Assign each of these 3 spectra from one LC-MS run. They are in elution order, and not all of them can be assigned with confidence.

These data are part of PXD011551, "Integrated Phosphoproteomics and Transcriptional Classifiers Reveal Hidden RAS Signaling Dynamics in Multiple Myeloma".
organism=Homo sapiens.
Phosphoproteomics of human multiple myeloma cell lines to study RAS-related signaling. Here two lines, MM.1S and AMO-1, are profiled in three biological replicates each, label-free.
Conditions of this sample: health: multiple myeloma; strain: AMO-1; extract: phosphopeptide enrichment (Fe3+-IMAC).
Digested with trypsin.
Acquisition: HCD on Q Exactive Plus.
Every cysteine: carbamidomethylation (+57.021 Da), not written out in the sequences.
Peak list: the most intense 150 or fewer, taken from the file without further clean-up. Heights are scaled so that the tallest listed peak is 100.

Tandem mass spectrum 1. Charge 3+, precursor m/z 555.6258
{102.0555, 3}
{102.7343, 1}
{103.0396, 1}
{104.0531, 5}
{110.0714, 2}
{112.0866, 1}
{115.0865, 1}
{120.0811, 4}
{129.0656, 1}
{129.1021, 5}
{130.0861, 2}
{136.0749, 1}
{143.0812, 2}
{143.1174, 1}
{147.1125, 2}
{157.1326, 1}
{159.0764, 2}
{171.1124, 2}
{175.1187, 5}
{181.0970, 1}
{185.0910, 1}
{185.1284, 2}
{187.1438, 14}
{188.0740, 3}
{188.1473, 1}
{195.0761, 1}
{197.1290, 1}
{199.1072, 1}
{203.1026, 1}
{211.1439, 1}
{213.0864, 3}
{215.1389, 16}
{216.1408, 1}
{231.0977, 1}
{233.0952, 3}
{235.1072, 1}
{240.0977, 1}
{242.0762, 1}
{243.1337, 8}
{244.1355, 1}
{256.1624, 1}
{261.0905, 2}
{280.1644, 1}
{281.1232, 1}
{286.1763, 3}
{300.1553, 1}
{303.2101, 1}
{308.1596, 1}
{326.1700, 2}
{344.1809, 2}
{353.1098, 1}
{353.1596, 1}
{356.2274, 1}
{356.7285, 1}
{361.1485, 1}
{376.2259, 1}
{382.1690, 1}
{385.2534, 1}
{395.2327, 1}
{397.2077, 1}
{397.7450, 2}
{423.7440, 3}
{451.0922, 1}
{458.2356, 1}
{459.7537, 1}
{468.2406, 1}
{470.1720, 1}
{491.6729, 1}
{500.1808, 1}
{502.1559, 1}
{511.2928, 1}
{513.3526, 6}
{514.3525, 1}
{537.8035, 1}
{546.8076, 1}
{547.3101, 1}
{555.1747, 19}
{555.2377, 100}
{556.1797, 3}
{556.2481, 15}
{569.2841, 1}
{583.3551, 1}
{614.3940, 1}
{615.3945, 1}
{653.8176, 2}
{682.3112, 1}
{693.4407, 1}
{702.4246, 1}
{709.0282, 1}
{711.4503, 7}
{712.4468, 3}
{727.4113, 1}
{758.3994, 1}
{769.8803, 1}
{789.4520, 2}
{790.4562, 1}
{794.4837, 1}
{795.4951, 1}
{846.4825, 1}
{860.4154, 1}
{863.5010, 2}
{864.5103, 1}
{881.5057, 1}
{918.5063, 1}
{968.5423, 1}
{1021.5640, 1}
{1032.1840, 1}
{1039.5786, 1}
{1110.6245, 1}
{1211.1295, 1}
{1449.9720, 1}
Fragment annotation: 215.1389 a(2); 243.1337 b(2); 711.4503 y(6); 513.3526 y(4); 129.1021 y(1)-H2O; 102.0555 immonium E; 286.1763 int. TIA; 397.7450 y(7)-H3PO4²⁺; 326.1700 b(3)-H2O; 147.1125 y(1); 344.1809 b(3); 130.0861 y(1)-NH3; 794.4837 y(7)-H3PO4; 968.5423 y(9)-H3PO4; 244.1355 b(2) isotope; 514.3525 y(4) isotope; 1110.6245 y(11)-H3PO4; 693.4407 y(6)-H2O; 569.2841 y(10)²⁺; 1039.5786 y(10)-H3PO4; 614.3940 y(5); 356.2274 y(6)²⁺; 303.2101 y(2); 881.5057 y(8)-H3PO4; 112.0866 immonium R-NH3; 727.4113 y(14)-H3PO4²⁺; 216.1408 a(2) isotope
Peptide call: IETIAASST(ph)PTPIRK, probability 0.95

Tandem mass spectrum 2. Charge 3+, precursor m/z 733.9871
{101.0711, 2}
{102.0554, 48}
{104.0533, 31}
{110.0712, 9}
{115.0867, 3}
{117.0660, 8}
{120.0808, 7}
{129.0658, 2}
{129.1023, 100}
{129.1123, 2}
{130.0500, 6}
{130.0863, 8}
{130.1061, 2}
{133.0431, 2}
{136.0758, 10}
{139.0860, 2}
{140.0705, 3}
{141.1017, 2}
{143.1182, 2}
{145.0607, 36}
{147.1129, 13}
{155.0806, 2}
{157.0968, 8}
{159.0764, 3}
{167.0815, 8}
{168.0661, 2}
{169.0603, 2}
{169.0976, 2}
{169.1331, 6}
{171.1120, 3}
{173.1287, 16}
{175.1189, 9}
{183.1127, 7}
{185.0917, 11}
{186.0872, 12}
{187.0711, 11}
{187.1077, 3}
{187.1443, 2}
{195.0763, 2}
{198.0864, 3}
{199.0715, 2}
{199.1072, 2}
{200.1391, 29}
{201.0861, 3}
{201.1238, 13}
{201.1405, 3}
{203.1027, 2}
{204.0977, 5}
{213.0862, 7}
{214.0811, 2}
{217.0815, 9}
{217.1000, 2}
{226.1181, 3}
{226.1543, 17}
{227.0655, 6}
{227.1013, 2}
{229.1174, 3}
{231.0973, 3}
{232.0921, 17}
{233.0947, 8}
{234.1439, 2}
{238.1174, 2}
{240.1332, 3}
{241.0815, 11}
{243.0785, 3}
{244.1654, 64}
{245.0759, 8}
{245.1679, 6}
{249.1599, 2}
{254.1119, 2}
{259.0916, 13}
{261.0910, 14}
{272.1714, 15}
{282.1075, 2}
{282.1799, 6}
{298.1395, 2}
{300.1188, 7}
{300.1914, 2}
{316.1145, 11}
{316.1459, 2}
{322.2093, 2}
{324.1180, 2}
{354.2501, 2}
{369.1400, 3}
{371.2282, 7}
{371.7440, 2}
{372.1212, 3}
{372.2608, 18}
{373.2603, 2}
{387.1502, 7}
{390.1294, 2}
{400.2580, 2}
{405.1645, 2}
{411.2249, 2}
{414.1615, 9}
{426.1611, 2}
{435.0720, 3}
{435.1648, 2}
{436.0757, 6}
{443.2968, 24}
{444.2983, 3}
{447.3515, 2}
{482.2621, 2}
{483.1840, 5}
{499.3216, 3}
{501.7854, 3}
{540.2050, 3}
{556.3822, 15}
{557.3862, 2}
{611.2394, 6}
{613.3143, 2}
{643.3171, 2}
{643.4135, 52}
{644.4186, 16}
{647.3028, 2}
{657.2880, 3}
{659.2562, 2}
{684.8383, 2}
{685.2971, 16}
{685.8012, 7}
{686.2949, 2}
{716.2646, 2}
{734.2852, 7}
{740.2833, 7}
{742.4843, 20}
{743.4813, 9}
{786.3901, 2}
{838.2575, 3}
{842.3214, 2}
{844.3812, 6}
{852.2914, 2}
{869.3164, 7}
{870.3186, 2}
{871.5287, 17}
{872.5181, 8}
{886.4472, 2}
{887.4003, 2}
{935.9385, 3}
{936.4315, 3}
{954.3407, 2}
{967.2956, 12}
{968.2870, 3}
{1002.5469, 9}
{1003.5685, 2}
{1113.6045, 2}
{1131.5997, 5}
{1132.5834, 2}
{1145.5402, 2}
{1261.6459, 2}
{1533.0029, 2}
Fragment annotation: 129.1023 y(1)-H2O; 244.1654 y(2); 643.4135 y(6); 102.0554 immonium E; 145.0607 b(2); 104.0533 immonium M; 443.2968 y(4); 742.4843 y(7); 372.2608 y(3); 232.0921 b(3); 871.5287 y(8); 226.1543 y(2)-H2O; 644.4186 y(6) isotope; 556.3822 y(5); 147.1129 y(1); 743.4813 y(7) isotope; 414.1615 int. PSDN; 117.0660 a(2); 130.0863 y(1)-NH3; 387.1502 int. SPSD; 300.1188 int. PSD; 371.2282 int. VSLA; 282.1799 int. VSL-H2O; 245.1679 y(2) isotope; 204.0977 a(3); 1131.5997 y(10); 935.9385 y(18)-H3PO4²⁺; 444.2983 y(4) isotope; 501.7854 y(9)²⁺; 354.2501 y(3)-H2O; 282.1075 int. PSD-H2O; 557.3862 y(5) isotope; 842.3214 b(10)-H3PO4; 214.0811 b(3)-H2O; 300.1914 int. VSL; 373.2603 y(3) isotope; 371.7440 y(7)²⁺; 786.3901 y(15)-H3PO4²⁺; 400.2580 int. SLAK; 1113.6045 y(10)-H2O; 322.2093 y(6)²⁺
Peptide call: SGSPSDNS(ph)GAEEMEVSLAKPK, probability 0.50; alternatively SGSPS(ph)DNSGAEEMEVSLAKPK, probability 0.40; alternatively SGS(ph)PSDNSGAEEMEVSLAKPK, probability 0.05

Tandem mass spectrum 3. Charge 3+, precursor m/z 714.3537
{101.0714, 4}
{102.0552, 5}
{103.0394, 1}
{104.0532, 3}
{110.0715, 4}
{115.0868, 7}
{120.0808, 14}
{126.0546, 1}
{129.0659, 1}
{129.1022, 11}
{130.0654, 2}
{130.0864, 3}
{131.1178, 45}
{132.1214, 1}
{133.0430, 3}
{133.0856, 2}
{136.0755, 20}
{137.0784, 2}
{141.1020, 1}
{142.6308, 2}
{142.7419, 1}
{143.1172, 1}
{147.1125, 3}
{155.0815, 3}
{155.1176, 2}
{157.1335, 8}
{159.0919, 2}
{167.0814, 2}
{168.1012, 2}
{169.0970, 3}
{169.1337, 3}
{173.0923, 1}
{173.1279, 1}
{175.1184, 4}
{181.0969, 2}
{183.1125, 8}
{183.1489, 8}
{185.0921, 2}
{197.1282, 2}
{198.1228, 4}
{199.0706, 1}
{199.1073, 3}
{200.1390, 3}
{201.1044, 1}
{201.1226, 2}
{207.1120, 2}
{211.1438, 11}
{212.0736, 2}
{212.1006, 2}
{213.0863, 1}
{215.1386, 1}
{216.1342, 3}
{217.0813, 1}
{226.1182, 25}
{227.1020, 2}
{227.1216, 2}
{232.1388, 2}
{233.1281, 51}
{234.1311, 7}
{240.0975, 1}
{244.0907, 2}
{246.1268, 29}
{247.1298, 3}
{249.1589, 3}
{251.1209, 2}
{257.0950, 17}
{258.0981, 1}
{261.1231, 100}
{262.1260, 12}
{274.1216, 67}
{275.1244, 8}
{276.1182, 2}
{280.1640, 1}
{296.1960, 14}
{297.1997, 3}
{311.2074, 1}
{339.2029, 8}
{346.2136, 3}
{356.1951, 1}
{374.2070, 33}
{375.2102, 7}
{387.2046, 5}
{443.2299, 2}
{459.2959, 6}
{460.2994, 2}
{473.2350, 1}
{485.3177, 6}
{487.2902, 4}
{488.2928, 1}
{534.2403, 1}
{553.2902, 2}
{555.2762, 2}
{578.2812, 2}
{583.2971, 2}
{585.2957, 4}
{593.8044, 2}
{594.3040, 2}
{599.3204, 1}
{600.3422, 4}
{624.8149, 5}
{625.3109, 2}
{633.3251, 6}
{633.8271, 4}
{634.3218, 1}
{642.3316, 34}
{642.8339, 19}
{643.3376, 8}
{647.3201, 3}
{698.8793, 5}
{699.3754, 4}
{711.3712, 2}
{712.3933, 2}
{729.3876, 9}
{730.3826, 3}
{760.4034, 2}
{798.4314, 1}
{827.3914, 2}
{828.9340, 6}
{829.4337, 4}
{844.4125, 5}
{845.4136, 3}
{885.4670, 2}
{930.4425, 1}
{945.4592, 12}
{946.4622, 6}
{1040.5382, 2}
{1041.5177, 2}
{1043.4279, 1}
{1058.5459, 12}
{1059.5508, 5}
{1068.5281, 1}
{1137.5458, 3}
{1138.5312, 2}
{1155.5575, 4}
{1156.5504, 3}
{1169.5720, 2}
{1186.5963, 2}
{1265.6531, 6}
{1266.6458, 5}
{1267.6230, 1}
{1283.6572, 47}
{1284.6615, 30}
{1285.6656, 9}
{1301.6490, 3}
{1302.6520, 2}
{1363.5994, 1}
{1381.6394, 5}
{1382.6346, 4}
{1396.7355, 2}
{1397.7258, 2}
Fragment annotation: 274.1216 b(2); 1283.6572 y(11)-H3PO4; 642.3316 y(11)-H3PO4²⁺; 374.2070 int. LPY; 1284.6615 y(11)-H3PO4 isotope; 246.1268 a(2); 136.0755 immonium Y; 642.8339 y(11)-H3PO4²⁺ isotope; 945.4592 y(8)-H3PO4; 1058.5459 y(9)-H3PO4; 129.1022 y(1)-H2O; 1285.6656 y(11)-H3PO4 2nd isotope; 729.3876 y(6)-H3PO4; 275.1244 b(2) isotope; 643.3376 y(11)-H3PO4²⁺ 2nd isotope; 339.2029 int. IPQ; 375.2102 int. LPY isotope; 485.3177 y(4)-H3PO4; 828.9340 y(14)-H3PO4²⁺; 946.4622 y(8)-H3PO4 isotope; 387.2046 b(3); 698.8793 y(12)-H3PO4²⁺; 1381.6394 y(11); 102.0552 immonium E; 1059.5508 y(9)-H3PO4 isotope; 844.4125 y(7)-H3PO4; 101.0714 immonium Q; 699.3754 y(12)-H3PO4²⁺ isotope; 600.3422 y(5)-H3PO4; 829.4337 y(14)-H3PO4²⁺ isotope; 1382.6346 y(11) isotope; 487.2902 int. LPYI; 133.0430 immonium C(cam); 130.0864 y(1)-NH3; 147.1125 y(1); 247.1298 a(2) isotope; 216.1342 y(2)-H3PO4; 647.3201 b(5); 845.4136 y(7)-H3PO4 isotope; 555.2762 int. PQLTD; 1186.5963 y(10)-H3PO4; 583.2971 y(4); 1396.7355 y(12)-H3PO4; 885.4670 y(15)-H3PO4²⁺; 594.3040 y(10)-H3PO4²⁺ isotope; 593.8044 y(10)-H3PO4²⁺; 760.4034 b(6); 137.0784 immonium Y isotope; 473.2350 y(8)-H3PO4²⁺; 599.3204 int. PYIPQ; 488.2928 int. LPYI isotope; 1043.4279 y(8); 534.2403 int. CLPY
Peptide call: LCLPYIPQLTDEDRLS(ph)K, probability 0.99